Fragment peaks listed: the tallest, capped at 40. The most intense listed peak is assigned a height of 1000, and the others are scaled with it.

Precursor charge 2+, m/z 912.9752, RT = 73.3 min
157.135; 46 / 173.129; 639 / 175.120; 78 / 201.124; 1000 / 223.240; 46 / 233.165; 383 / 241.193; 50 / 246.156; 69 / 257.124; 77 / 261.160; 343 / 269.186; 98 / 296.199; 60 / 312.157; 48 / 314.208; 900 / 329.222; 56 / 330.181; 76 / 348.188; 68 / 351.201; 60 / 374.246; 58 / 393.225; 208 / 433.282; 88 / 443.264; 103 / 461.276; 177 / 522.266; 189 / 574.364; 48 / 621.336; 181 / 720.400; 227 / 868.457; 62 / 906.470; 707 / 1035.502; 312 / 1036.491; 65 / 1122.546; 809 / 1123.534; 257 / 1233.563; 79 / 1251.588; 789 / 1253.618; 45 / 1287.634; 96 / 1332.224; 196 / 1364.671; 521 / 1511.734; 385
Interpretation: SLLFLESEGEVVEFAR
Certainty: 0.99
PTMs: none
Calculated mass: 1823.9305 Da
Backbone bonds with an ion: 13 of 15
Source protein: CSN8/PSMD8/EIF3K domain-containing protein (SMACR_03534, A0A8S9A2V4)
Residues: 223-238
Protein's organism: Sordaria macrospora
Measured neutral mass: 1823.936 Da
Peak identities:
* 173.129 = a2
* 175.120 = y1
* 201.124 = b2
* 233.165 = internal LF-CO
* 246.156 = y2
* 261.160 = internal LF
* 296.199 = b3-H2O
* 314.208 = b3
* 374.246 = internal LLF
* 393.225 = y3
* 433.282 = a4
* 443.264 = b4-H2O
* 461.276 = b4
* 522.266 = y4
* 574.364 = b5
* 621.336 = y5
* 720.400 = y6
* 906.470 = y8
* 1035.502 = y9
* 1122.546 = y10
* 1233.563 = y11-H2O
* 1251.588 = y11
* 1364.671 = y12
* 1511.734 = y13

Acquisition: This one is from Sordaria macrospora. The sample: genotype: wild type; medium: SWG medium. The peptides result from digestion with trypsin. Acquired on Q Exactive HF with HCD.